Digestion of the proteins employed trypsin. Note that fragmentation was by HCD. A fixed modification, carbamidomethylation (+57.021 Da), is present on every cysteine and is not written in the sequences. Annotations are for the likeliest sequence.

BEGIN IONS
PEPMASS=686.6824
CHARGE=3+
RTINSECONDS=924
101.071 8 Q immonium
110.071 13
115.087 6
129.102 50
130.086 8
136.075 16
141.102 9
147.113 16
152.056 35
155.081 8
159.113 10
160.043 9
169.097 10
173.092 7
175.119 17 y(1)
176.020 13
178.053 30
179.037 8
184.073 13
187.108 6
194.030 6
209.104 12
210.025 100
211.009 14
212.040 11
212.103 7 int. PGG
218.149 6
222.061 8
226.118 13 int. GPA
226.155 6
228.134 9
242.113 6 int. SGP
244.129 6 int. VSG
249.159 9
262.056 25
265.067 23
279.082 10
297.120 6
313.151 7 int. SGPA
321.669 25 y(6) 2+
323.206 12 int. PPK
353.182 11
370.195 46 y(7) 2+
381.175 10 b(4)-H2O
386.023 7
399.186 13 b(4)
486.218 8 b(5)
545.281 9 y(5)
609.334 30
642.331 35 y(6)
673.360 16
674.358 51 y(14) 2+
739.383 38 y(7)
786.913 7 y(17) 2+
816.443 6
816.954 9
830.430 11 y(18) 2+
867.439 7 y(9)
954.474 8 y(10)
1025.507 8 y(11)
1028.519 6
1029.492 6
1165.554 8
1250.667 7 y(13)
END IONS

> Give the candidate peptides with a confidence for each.
(pyro)-QTSVSGPAPPKASGAPPGGQQR, 99%

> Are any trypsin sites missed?
The chain stayed uncut after K11, which makes 1.